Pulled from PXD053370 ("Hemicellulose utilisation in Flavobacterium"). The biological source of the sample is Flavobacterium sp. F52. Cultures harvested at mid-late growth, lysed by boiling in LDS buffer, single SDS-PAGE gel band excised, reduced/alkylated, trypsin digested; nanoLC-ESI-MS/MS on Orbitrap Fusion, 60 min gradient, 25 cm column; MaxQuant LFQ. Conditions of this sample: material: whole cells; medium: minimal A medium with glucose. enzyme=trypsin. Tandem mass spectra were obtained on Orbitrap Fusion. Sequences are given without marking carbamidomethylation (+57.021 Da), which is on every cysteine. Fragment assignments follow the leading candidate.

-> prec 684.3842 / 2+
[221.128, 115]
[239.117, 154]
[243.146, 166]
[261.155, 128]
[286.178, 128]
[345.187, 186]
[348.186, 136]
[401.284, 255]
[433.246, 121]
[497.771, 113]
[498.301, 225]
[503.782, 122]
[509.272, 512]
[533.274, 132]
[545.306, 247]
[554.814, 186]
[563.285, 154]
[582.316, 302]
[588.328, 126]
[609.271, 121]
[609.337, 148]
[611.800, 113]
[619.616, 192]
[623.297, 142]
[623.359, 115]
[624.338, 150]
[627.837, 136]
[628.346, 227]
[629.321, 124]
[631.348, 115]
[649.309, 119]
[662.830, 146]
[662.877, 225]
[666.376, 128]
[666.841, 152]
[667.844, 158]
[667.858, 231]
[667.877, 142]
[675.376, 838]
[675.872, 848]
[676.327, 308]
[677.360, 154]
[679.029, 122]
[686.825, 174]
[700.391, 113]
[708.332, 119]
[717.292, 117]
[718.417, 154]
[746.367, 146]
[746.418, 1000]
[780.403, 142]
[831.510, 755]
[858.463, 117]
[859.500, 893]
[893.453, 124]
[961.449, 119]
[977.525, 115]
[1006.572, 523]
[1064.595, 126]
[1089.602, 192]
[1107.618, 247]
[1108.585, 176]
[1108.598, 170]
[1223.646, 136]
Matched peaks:
261.155	y2 +NK
509.272	y4 +FT
627.837	y10++
498.301	b4
746.418	b6 +TF
859.500	b7 +I
1006.572	b8 +F
503.782	b8++
1107.618	b9 +T
243.146	y2-H2O
582.316	b5-NH3
1089.602	b9-H2O
545.306	b9-H2O++
831.510	a7
675.376	parent-H2O++
675.872	parent-NH3++
Suggested sequence: LIRDTFIFTNK
Probability correct: 99%
Mods: none
Formula: C64H102N16O17
Calculated mass: 1366.7609 Da
Precursor mass error: -5.1 ppm
Bonds covered: 6 of 10
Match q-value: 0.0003
Order not shown by the fragments: I2-D4, T5-F6, N10-K11